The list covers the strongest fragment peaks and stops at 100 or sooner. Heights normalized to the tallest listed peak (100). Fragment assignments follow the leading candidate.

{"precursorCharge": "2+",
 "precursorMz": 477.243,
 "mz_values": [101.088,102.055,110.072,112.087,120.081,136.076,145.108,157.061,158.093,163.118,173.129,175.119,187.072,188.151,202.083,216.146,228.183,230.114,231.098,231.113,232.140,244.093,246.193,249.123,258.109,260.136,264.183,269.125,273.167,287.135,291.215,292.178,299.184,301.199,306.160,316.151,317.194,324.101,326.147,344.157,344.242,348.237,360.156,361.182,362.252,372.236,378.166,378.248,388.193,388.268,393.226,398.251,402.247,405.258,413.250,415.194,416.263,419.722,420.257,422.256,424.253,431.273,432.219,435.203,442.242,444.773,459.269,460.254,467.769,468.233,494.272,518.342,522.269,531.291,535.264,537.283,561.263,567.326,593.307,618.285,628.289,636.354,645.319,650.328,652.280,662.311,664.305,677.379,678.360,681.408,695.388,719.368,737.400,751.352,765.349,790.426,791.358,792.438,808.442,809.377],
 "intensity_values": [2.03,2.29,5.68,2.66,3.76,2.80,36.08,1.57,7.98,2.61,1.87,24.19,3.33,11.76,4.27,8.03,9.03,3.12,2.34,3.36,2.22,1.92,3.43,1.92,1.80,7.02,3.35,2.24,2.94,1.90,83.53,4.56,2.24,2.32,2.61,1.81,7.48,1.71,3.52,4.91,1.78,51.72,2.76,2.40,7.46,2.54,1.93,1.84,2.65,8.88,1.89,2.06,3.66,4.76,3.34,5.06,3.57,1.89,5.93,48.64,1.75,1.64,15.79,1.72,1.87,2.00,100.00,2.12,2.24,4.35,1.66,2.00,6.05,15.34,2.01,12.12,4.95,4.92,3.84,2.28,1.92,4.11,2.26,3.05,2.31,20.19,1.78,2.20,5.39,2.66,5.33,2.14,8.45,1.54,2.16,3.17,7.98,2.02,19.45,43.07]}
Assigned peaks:
| m/z | ion |
|---|---|
| 175.119 | y(1) |
| 361.182 | y(3) |
| 432.219 | y(4) |
| 561.263 | y(5) |
| 662.311 | y(6) |
| 292.178 | b(1) |
| 393.226 | b(2) |
| 522.269 | b(3) |
| 593.307 | b(4) |
| 650.328 | b(5) |
| 158.093 | y(1)-NH3 |
| 287.135 | y(2)-NH3 |
| 344.157 | y(3)-NH3 |
| 415.194 | y(4)-NH3 |
| 264.183 | a(1) |
| 494.272 | a(3) |
| 102.055 | Imm-E |
| 112.087 | Imm-R-NH3 |
| 120.081 | Imm-F |
| 145.108 | whole tag |
Putative IDs:
  [iTRAQ4plex]-FTEAGER	99%
Share of listed intensity explained: 20%
Cleavages seen: 6 of 6
From protein: Large ribosomal subunit protein uL24m (Mrpl24, Q9CQ06)
Protein's organism: Mus musculus
Measured neutral mass: 952.471 Da
Residues the ladder does not order: none

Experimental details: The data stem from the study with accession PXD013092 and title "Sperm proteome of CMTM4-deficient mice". Sample from Mus musculus. Conditions of this sample: material: sperm; itraq mix: Cmtm4 knockout and wild type. Proteins were cut into peptides with trypsin. MS instrument: Q Exactive.